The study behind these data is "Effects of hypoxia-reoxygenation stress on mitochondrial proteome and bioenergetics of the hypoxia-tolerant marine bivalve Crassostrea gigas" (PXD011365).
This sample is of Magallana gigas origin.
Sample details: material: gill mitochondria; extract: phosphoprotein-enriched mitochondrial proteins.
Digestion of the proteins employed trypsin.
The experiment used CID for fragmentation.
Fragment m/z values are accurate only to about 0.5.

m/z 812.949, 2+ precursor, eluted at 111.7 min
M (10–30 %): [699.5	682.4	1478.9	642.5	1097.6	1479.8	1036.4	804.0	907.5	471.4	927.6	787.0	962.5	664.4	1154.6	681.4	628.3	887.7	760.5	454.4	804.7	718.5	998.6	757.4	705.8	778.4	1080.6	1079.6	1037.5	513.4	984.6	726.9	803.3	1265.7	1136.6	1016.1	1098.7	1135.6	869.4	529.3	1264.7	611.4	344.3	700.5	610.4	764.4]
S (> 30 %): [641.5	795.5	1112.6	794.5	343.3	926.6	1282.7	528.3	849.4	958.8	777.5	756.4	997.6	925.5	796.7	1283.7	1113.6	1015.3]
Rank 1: ATLNLDAIGDIGQPVK
Match confidence: 0.99
Explained intensity: 68% | Bond coverage: 11 of 15 | Residues the ladder does not order: L3-L5, I8-G9, P14-V15
Identified fragments: 343.3 = y_3 | 454.4 = y_4-NH3 | 471.4 = y_4 | 513.4 = b_5 | 528.3 = y_5 | 529.3 = y_5 isotope | 610.4 = b_6-H2O | 611.4 = b_6-NH3 | 628.3 = b_6 | 641.5 = y_6 | 642.5 = y_6 isotope | 681.4 = b_7-H2O | 682.4 = b_7-NH3 | 699.5 = b_7 | 700.5 = b_7 isotope | 726.9 = y_14 2+ | 756.4 = y_7 | 757.4 = y_7 isotope | 777.5 = y_15 2+ | 794.5 = b_8-H2O | 804.0 = precursor-H2O 2+ | 869.4 = b_9 | 926.6 = y_9 | 927.6 = y_9 isotope | 984.6 = b_10 | 997.6 = y_10 | 998.6 = y_10 isotope | 1079.6 = b_11-H2O | 1080.6 = b_11-NH3 | 1097.6 = b_11 | 1098.7 = b_11 isotope | 1112.6 = y_11 | 1113.6 = y_11 isotope | 1136.6 = b_12-H2O | 1154.6 = b_12 | 1264.7 = b_13-H2O | 1265.7 = b_13-NH3 | 1282.7 = b_13 | 1283.7 = b_13 isotope | 1478.9 = b_15 | 1479.8 = b_15 isotope